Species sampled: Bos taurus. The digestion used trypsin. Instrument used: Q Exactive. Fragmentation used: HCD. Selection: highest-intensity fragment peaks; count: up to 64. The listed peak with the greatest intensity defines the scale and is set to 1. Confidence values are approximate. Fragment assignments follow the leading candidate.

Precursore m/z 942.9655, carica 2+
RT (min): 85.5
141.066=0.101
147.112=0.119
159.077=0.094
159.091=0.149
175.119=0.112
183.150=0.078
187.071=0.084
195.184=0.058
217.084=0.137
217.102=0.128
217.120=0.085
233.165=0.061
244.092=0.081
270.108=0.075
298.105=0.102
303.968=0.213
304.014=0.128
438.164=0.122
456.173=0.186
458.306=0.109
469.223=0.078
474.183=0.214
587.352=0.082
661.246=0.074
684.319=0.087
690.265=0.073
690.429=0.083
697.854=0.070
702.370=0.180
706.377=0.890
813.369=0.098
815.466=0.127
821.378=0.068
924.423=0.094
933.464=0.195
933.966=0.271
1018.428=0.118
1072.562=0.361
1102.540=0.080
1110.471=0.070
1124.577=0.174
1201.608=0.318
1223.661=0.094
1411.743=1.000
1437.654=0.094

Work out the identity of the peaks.
141.066 -> b2-H2O | 159.077 -> b2 | 175.119 -> y1 | 187.071 -> int. EG | 270.108 -> b3-H2O | 456.173 -> b5-H2O | 458.306 -> y4 | 474.183 -> b5 | 587.352 -> y5 | 684.319 -> b7 | 697.854 -> y12-NH3++ | 702.370 -> y6 | 706.377 -> y12++ | 813.369 -> b8 | 815.466 -> y7 | 933.966 -> parent-H2O++ | 1072.562 -> y9 | 1201.608 -> y10 | 1411.743 -> y12

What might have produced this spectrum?
GTEGEPLEEQLDEALVR - confident, 99%

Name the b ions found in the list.
b2, b5, b7 and b8.

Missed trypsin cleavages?
The peptide contains none.

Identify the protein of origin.
Ubiquitin like modifier activating enzyme 7 (UBA7, F6Q4D3), residues 330 to 346.

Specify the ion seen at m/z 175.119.
At m/z 175.119 the ion is y1, which denotes the last residue (R), charge 1+.